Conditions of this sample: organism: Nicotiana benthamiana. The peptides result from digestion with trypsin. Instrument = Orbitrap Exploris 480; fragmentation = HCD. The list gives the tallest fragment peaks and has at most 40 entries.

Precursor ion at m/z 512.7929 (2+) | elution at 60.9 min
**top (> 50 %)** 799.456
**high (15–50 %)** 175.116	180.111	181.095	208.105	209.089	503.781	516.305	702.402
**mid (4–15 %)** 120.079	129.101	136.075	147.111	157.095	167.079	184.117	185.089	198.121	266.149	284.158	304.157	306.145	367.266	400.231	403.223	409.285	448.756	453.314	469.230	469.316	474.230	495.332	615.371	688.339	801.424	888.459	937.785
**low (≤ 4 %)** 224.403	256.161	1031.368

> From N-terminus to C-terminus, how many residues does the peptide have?
A total of 9 residues.

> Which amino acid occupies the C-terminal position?
That is arginine (R).

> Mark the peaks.
- 175.116: y1
- 304.157: y2
- 403.223: y3
- 516.305: y4
- 615.371: y5
- 702.402: y6
- 799.456: y7
- 400.231: y7++
- 448.756: y8++
- 208.105: b2-H2O
- 209.089: b2-NH3
- 198.121: a2
- 503.781: precursor-H2O++
- 157.095: int PS-CO
- 167.079: int PS-H2O
- 185.089: int PS
- 284.158: int PSV

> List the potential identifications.
QPPSVLVER
Assignment confidence: secure, 99%
Other contenders: none

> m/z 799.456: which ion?
m/z 799.456, ion y7, the last 7 residues (PSVLVER), charge 1+.

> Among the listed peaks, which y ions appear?
y1, y2, y3, y4, y5, y6, y7 and y8.

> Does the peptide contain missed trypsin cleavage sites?
No missed cleavages.